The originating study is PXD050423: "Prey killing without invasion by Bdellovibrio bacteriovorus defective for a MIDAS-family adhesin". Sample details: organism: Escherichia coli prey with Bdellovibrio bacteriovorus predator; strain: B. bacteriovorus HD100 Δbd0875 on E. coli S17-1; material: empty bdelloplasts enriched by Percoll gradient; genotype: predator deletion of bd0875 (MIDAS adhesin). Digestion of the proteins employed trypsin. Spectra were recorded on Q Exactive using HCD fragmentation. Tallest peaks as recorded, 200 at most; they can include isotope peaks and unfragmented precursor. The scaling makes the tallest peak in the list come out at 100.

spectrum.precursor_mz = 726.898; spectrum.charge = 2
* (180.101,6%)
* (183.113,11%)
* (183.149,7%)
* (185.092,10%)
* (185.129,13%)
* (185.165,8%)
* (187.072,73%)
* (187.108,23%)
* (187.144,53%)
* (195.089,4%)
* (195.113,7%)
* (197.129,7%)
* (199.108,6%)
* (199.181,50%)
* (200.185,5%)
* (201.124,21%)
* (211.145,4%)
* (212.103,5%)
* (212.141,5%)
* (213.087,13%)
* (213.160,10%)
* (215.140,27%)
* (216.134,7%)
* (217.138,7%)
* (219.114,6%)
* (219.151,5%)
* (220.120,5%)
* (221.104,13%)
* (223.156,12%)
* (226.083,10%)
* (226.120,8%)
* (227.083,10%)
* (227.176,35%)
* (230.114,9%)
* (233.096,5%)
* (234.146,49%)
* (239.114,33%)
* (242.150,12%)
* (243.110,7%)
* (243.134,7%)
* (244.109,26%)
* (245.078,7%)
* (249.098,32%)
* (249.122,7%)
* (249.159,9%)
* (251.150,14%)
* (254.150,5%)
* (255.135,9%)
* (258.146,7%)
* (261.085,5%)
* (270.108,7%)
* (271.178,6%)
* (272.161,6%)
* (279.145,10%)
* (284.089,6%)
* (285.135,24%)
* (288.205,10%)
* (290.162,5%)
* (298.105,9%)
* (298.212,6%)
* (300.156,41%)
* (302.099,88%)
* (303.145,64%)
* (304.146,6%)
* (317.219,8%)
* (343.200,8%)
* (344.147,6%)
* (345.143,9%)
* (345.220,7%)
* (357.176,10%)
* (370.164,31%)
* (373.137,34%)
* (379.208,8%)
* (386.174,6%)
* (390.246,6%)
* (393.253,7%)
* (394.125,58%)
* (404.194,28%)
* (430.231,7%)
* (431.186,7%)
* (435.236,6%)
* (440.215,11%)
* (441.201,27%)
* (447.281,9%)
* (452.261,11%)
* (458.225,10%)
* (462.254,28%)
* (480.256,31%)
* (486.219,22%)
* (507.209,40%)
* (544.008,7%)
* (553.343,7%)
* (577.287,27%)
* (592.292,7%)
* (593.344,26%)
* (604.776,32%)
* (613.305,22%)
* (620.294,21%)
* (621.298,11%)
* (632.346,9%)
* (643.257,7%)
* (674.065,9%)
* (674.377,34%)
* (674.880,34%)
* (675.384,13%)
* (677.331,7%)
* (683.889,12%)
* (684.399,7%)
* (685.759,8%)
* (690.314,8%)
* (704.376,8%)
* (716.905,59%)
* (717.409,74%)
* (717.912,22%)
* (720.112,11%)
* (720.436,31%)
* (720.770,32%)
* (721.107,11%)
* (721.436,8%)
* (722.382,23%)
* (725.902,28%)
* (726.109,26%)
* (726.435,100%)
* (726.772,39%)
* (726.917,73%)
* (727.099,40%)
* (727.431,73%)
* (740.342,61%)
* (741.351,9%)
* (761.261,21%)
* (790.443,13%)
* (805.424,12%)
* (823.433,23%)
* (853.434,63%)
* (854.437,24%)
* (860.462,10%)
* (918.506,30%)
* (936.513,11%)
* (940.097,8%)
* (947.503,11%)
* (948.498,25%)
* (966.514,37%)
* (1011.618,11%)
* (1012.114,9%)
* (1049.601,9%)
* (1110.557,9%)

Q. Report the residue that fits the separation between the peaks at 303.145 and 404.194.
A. The observed gap, 101.049, agrees with the residue mass of threonine (T), 101.048.

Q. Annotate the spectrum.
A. 187.144 a2, 197.129 b2-H2O, 215.140 b2, 285.135 y2-H2O, 303.145 y2, 304.146 y2 isotope, 343.200 b3, 404.194 y3, 452.261 a4, 462.254 b4-H2O, 480.256 b4, 593.344 b5, 704.376 b6-H2O, 722.382 b6, 805.424 b7-H2O, 823.433 b7, 860.462 y7, 918.506 b8-H2O, 936.513 b8, 1049.601 b9

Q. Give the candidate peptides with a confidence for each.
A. {"TLQHIETLITHF": "high, 99%"}

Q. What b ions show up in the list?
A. b2, b3, b4, b5, b6, b7, b8 and b9.

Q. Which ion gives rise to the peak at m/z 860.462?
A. Identity of m/z 860.462: y7 - the last 7 residues (ETLITHF), charge 1+.